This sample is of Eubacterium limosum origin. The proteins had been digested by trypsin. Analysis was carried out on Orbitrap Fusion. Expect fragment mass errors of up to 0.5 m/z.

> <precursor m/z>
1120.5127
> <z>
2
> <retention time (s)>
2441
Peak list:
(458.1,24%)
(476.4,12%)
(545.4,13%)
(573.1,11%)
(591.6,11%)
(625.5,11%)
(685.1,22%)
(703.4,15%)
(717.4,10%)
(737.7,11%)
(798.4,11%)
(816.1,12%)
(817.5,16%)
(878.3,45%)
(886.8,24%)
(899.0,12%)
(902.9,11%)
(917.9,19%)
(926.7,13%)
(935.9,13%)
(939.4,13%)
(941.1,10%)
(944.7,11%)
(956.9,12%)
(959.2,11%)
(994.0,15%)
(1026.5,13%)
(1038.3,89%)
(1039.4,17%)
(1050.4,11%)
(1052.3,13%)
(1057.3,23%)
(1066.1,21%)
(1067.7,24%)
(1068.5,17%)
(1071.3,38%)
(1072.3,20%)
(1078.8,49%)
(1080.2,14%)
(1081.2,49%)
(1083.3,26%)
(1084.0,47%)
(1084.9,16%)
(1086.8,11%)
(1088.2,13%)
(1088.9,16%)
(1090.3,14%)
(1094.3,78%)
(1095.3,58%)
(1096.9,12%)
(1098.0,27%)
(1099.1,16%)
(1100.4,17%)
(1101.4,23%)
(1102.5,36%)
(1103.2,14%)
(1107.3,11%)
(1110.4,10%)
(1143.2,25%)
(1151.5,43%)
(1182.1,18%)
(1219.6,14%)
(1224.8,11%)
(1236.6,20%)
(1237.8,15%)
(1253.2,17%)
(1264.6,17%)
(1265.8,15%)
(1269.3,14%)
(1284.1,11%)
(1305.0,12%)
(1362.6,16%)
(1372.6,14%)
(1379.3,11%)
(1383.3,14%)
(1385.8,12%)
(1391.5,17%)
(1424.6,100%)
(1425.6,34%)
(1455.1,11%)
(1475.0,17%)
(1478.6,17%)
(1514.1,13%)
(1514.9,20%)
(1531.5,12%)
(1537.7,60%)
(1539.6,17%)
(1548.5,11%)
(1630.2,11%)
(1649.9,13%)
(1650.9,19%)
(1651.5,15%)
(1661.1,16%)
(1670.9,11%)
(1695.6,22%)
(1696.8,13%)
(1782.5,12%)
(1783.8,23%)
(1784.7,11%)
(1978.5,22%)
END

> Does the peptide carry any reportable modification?
Yes. Mods: carbamidomethylation on C8 and carbamidomethylation on C11.

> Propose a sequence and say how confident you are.
TEDDEILC[+57.0215]IIC[+57.0215]GEFSPVDK
Conf.: 0.99

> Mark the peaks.
458.1: y(4) | 685.1: b(6)-18 | 816.1: b(7) | 878.3: y(8) | 1038.3: y(9) | 1039.4: y(9) iso1 | 1071.3: b(9)-18 | 1072.3: b(9)-18 iso1 | 1151.5: y(10) | 1264.6: y(11) | 1362.6: b(11) | 1391.5: a(12) | 1424.6: y(12) | 1425.6: y(12) iso1 | 1537.7: y(13) | 1548.5: b(13) | 1695.6: b(14)

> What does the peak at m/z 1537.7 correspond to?
At m/z 1537.7 the ion is y(13), which denotes the last 13 residues (LCIICGEFSPVDK), charge 1+.